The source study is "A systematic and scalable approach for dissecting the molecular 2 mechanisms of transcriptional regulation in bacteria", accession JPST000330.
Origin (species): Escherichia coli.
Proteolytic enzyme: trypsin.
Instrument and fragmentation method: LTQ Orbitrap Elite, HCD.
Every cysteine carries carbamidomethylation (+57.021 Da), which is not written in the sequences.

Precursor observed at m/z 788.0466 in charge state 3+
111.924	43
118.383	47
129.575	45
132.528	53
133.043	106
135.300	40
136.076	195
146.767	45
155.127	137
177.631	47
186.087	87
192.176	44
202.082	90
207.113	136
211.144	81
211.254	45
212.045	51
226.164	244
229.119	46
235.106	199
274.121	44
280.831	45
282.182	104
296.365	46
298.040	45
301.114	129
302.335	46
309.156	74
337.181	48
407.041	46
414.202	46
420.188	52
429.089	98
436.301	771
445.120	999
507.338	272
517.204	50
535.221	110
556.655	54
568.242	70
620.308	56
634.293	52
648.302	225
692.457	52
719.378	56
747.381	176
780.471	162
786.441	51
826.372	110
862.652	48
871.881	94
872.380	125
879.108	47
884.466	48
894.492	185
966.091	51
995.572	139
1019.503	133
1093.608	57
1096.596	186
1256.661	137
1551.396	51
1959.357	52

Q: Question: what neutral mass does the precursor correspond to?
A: Computed: 2361.118 Da. Method: (m/z − 1.00728) × 3.

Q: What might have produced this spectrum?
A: YAGQDIVSNASCTTNCLAPLAK[Label:13C(6)15N(2)]
Estimated confidence: firm, 99%
Other contenders: none found

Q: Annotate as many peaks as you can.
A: immonium C(cam) = 133.043, immonium Y = 136.076, y1 = 155.127, internal GQ = 186.087, internal SN = 202.082, a2 = 207.113, internal PL = 211.144, y2 = 226.164, internal DI = 229.119, b2 = 235.106, b3-H2O = 274.121, internal LAP = 282.182, internal GQD = 301.114, internal GQDI = 414.202, b4 = 420.188, y4 = 436.301, y5 = 507.338, b5-H2O = 517.204, b5 = 535.221, y11-NH3 2+ = 620.308, b6 = 648.302, a7 = 719.378, b7 = 747.381, y8 = 894.492, y10 = 1096.596

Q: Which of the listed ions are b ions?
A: b2, b4, b5, b6 and b7.

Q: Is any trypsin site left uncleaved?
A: Zero.

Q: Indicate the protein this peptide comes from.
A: Glyceraldehyde-3-phosphate dehydrogenase A (gapA, P0A9B4), residues 139 to 160.

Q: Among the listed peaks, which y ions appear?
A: y1, y2, y4, y5, y8 and y10.